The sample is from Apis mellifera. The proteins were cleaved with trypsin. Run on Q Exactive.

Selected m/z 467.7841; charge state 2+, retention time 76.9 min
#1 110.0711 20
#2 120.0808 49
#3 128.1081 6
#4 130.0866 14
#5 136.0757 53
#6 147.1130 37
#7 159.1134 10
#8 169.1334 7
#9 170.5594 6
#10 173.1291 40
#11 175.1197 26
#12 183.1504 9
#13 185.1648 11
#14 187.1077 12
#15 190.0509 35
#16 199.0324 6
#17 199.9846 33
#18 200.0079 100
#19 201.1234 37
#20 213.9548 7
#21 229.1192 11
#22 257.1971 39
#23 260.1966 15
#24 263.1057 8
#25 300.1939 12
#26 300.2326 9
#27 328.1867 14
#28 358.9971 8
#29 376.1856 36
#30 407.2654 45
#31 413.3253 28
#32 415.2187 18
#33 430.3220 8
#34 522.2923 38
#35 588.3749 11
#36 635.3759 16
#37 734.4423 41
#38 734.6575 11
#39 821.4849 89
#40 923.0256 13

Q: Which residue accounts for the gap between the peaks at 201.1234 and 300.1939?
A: gap=99.0705; residue=valine (V); residue mass=99.0684

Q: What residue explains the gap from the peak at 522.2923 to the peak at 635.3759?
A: The step is 113.0836; leucine or isoleucine (L/I) has residue mass 113.0841 and matches it.

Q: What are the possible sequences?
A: ISVIDFLK (confident, 99%)

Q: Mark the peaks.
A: 120.0808 (imm(F)); 130.0866 (y1-NH3); 147.1130 (y1); 159.1134 (int SV-CO); 173.1291 (a2); 187.1077 (int SV); 201.1234 (b2); 229.1192 (int ID); 260.1966 (y2); 300.1939 (b3); 328.1867 (int VID); 376.1856 (int IDF); 407.2654 (y3); 415.2187 (int SVID); 522.2923 (y4); 635.3759 (y5); 734.4423 (y6)

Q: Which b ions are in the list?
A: b2 and b3.